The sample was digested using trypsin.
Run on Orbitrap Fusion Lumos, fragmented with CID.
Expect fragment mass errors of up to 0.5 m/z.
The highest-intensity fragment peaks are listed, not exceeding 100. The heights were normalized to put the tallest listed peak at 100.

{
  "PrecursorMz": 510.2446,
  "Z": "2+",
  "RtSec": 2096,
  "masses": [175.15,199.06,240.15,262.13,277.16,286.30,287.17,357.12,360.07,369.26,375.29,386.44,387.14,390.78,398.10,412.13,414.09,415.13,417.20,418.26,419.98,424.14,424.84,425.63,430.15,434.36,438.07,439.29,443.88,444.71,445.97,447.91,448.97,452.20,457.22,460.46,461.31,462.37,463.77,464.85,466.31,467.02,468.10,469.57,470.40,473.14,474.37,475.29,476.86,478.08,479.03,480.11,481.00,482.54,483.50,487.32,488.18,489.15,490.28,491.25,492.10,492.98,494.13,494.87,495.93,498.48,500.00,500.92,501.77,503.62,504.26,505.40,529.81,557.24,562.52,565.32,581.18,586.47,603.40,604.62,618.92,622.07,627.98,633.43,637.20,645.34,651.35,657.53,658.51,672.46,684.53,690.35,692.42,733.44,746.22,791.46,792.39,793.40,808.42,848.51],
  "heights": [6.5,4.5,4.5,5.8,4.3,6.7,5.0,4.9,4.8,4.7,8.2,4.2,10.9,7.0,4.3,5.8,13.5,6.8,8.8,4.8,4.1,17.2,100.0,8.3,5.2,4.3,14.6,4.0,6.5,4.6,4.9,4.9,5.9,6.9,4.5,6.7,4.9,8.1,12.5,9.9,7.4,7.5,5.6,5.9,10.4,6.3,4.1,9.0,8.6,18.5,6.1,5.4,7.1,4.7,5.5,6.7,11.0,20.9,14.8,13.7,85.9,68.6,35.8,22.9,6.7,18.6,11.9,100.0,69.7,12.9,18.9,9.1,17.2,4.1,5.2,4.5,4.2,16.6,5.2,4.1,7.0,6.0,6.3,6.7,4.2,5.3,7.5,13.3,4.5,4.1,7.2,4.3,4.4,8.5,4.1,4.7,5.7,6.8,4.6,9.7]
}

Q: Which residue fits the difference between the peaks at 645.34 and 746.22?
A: Taking the difference yields 100.88, in agreement with threonine (T), residue mass 101.05.

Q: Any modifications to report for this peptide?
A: Yes, list cyclisation to pyroglutamate on the N-terminus.

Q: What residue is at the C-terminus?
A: Arginine, written R.

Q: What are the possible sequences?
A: (-17.03)-QQFEETVR
Match confidence: 98%

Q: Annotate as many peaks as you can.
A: 500.92: parent-H2O++; 504.26: y4+; 387.14: b3+; 375.29: y3+; 175.15: y1+; 645.34: b5+; 240.15: b2+; 746.22: b6+

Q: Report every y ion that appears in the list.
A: y1, y3 and y4.

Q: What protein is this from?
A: Golgin subfamily A member 7 (GOLGA7, Q7Z5G4, Homo sapiens), residues 41 to 48.

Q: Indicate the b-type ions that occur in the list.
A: b2, b3, b5 and b6.